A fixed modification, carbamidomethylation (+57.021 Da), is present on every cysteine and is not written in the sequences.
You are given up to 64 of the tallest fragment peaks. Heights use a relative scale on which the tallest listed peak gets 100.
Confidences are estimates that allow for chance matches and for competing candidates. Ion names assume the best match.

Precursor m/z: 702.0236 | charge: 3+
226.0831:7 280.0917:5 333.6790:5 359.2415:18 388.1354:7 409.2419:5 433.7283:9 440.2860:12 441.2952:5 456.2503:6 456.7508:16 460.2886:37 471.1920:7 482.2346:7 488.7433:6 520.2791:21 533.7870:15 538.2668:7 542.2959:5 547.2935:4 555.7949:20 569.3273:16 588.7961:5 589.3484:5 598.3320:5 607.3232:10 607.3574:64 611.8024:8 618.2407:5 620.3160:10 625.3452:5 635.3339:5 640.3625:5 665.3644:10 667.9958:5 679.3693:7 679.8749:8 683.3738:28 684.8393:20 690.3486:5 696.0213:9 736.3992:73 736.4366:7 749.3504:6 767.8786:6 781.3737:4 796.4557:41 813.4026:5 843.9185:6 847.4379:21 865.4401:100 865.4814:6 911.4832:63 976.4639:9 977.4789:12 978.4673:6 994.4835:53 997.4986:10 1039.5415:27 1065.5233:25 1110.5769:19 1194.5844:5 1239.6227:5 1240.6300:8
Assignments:
359.2415 y3
460.2886 y4
607.3574 y5
736.3992 y6
865.4401 y7
994.4835 y8
1065.5233 y9
440.2860 b4
569.3273 b5
683.3738 b6
796.4557 b7
911.4832 b8
456.2503 b8 2+
1039.5415 b9
520.2791 b9 2+
1110.5769 b10
555.7949 b10 2+
1239.6227 b11
620.3160 b11 2+
684.8393 b12 2+
749.3504 b13 2+
589.3484 y5-H2O
847.4379 y7-H2O
976.4639 y8-H2O
488.7433 y8-H2O 2+
665.3644 b6-H2O
333.6790 b6-NH3 2+
611.8024 b11-NH3 2+
696.0213 precursor-H2O 3+
388.1354 internal-EEE
Best candidate: KPTIENLDQAEEEFTLAR
Probability correct: 99%
Other contenders: none found
PTMs: none; Calculated monoisotopic mass: 2103.0484 Da; Bond coverage: 12 of 17; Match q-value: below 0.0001; Measured neutral mass: 2103.049 Da; Residues whose order the peaks leave open: K1-I4, L16-R18

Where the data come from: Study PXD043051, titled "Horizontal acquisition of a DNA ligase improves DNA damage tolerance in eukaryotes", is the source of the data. The sample analysed here came from Adineta vaga. Conditions of this sample: material: whole animal soluble protein extract. The peptides result from digestion with trypsin. Instrument of acquisition: timsTOF Pro.